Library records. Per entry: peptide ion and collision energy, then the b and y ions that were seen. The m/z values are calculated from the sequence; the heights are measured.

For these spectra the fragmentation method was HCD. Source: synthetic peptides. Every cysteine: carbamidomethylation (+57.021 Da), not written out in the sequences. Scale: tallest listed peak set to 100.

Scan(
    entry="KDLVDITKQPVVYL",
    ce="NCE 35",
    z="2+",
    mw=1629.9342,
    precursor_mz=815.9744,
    peakList={295.165: (100, "y2"), 244.129: (79, "b2"), 571.309: (70, "b5"), 357.213: (59, "b3"), 456.282: (55, "b4"), 684.393: (55, "b6"), 1041.594: (43, "b9"), 913.535: (39, "b8"), 785.440: (38, "b7"), 590.355: (35, "y5"), 619.361: (28, "b11++"), 569.827: (24, "b10++"), 521.301: (21, "b9++"), 668.895: (14, "b12++"), 394.234: (12, "y3"), 1175.667: (9, "y10"), 1237.715: (9, "b11"), 132.102: (8, "y1"), 750.427: (8, "b13++"), 947.556: (8, "y8"), 718.413: (6, "y6"), 1336.783: (6, "b12"), 588.337: (5, "y10++"), 846.508: (5, "y7"), 1060.640: (4, "y9"), 1274.735: (3, "y11"), 493.302: (1, "y4")}
)

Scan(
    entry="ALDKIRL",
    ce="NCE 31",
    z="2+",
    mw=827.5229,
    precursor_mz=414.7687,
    peakList={644.409: (100, "y5"), 529.382: (37, "y4"), 401.287: (20, "y3"), 322.708: (18, "y5++"), 379.250: (18, "y6++"), 185.128: (12, "b2"), 288.203: (8, "y2"), 757.493: (8, "y6"), 265.195: (5, "y4++"), 300.155: (3, "b3"), 271.171: (2, "b5++"), 349.221: (2, "b6++")}
)

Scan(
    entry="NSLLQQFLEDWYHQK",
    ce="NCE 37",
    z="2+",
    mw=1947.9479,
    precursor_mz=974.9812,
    peakList={315.166: (100, "b3"), 412.230: (65, "y3"), 202.082: (44, "b2"), 761.373: (26, "y5"), 575.294: (23, "y4"), 1265.595: (21, "y9"), 1005.442: (19, "y7"), 876.400: (18, "y6"), 1118.526: (18, "y8"), 275.171: (14, "y2"), 428.250: (11, "b4"), 684.367: (3, "b6"), 1521.712: (3, "y11"), 147.113: (2, "y1"), 831.436: (2, "b7"), 1393.654: (2, "y10")}
)

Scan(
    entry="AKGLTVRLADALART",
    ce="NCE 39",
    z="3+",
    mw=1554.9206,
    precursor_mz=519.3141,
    peakList={678.902: (100, "y13++"), 531.325: (24, "y5"), 593.849: (13, "y11++"), 650.391: (10, "y12++"), 543.325: (9, "y10++"), 200.139: (7, "b2"), 717.389: (6, "y7"), 830.473: (6, "y8"), 120.066: (5, "y1"), 646.352: (4, "y6"), 742.949: (3, "y14++"), 347.204: (2, "y3"), 460.288: (2, "y4"), 493.791: (2, "y9++"), 257.161: (1, "b3"), 605.369: (1, "b12++")}
)

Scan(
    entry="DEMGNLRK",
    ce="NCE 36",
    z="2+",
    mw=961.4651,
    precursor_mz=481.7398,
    peakList={587.362: (100, "y5"), 718.403: (70, "y6"), 245.077: (57, "b2"), 359.705: (14, "y6++"), 530.341: (11, "y4"), 416.298: (8, "y3"), 294.185: (6, "y5++"), 303.214: (6, "y2"), 147.113: (3, "y1"), 424.226: (3, "y7++"), 847.445: (2, "y7")}
)

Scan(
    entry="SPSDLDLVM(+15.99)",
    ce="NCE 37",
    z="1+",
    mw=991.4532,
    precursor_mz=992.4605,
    peakList={387.151: (100, "b4"), 615.262: (84, "b6"), 166.053: (68, "y1"), 185.092: (66, "b2"), 265.122: (38, "y2"), 500.235: (33, "b5"), 272.124: (27, "b3"), 728.346: (12, "b7")}
)